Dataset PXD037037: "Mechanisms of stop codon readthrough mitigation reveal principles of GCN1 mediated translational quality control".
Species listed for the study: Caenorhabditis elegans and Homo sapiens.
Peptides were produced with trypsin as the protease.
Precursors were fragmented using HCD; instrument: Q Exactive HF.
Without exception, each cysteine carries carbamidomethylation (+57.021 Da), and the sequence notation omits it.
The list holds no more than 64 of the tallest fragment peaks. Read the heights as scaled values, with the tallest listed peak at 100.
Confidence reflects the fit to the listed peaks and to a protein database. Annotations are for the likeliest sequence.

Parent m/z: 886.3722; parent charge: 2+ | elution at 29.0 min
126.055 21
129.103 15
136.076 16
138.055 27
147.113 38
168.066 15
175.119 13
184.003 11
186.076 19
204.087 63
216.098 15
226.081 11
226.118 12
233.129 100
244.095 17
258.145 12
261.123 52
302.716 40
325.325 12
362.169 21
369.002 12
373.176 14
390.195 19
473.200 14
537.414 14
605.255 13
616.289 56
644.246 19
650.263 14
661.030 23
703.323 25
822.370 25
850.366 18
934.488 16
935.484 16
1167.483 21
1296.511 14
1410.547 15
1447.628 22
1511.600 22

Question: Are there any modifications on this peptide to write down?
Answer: The answer is yes: oxidation on M9.

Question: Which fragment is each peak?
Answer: 147.113 is y1 +K | 390.195 is y3 +NE | 616.289 is y5 +PE | 703.323 is y6 +S | 850.366 is y7 +M[+15.9949] | 1167.483 is y10 +STE | 1296.511 is y11 +E | 1410.547 is y12 +N | 1511.600 is y13 +T | 261.123 is b2 +PY | 362.169 is b3 +T | 605.255 is b5 +NE | 129.103 is y1-H2O | 258.145 is y2-H2O | 373.176 is y3-NH3 | 233.129 is a2 | 216.098 is int(TN) | 136.076 is Imm-Y

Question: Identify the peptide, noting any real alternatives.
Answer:
* PYTNESTEM[+15.9949]SPENEK	0.99

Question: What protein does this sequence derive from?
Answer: US6 (CELE_F46C8.3, Q9GYP5, Caenorhabditis elegans), residues 148 to 162.

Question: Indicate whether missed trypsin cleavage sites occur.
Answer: None were missed.

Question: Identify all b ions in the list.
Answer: b2, b3 and b5.

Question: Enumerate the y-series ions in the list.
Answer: y1, y3, y5, y6, y7, y10, y11, y12 and y13.